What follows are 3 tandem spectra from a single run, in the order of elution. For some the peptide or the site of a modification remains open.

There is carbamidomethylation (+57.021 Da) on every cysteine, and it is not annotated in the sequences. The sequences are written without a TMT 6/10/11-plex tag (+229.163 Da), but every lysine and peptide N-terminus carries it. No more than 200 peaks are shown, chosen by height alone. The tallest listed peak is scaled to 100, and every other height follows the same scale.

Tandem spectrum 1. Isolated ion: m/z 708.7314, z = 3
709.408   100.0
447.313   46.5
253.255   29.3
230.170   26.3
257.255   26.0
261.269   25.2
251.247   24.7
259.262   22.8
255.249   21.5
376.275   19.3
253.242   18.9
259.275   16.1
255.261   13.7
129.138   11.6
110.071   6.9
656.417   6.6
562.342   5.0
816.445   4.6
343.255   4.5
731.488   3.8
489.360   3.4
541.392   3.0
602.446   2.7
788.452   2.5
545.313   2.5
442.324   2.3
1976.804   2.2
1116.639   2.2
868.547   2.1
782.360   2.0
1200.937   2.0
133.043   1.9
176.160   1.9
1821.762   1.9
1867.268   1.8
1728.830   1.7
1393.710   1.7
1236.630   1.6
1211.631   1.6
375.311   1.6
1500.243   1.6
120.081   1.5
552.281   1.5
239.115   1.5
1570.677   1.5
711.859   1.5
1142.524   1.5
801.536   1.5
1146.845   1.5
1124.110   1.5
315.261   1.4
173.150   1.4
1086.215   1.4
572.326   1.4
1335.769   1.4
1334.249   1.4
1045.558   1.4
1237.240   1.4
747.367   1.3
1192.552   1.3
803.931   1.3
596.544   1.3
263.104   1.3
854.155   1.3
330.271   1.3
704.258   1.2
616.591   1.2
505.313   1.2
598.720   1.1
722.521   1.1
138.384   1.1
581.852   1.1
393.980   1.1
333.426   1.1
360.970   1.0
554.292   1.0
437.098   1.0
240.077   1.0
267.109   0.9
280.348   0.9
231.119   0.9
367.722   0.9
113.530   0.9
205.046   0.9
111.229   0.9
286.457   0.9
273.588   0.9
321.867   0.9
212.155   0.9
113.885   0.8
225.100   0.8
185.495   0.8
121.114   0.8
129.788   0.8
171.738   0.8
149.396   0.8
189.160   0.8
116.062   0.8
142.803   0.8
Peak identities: none
Candidate: no peptide assigned
Measured neutral mass: 2123.172 Da
Some peaks fit a peptide that may have been co-isolated: IVVDCIDTIHELLK (3+, m/z 709.41): 376.275 = y1 | 442.324 = b2 | 489.360 = y2 | 541.392 = b3 | 602.446 = y3 | 656.417 = b4 | 731.488 = y4 | 816.445 = b5 | 868.547 = y5

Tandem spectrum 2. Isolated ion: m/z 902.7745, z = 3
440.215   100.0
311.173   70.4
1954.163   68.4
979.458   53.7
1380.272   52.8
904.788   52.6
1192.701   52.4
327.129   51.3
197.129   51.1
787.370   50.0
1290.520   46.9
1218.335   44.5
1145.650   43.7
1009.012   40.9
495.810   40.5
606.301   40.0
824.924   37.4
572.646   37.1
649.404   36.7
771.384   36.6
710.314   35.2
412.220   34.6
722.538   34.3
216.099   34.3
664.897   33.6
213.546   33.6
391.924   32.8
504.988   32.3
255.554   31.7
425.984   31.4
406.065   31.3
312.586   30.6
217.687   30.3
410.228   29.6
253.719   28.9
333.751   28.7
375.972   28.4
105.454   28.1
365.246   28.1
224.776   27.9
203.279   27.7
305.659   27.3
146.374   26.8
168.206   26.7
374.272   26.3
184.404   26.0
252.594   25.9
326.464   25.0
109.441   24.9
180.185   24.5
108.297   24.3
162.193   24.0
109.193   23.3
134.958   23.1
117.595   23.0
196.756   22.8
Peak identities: none
Candidate: no confident match
Measured neutral mass: 2705.302 Da

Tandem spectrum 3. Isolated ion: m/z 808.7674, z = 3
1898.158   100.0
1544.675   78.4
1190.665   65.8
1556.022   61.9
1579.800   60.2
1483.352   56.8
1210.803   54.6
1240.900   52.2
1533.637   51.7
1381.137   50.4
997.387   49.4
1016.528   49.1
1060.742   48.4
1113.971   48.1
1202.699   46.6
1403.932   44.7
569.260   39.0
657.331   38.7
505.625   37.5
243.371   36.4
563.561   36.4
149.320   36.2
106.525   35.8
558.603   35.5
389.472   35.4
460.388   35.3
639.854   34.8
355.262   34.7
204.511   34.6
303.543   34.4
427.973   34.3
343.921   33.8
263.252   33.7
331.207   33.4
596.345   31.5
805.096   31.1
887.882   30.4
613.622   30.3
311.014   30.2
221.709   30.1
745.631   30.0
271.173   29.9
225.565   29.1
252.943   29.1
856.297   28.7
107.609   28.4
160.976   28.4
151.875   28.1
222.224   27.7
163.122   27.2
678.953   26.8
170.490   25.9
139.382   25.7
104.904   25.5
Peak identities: none
Candidate: not identified
Measured neutral mass: 2423.280 Da

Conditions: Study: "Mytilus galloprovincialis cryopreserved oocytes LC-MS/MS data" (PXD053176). The sample was taken from Mytilus galloprovincialis. Sample details: material: oocytes; multiplexed conditions: seawater control, DMSO 1.5 M, ethylene glycol 1.5 M, each cryoprotectant with flash freezing or monitored slow freezing; fraction: 6. Proteolysis: trypsin. Recorded on LTQ Orbitrap Elite.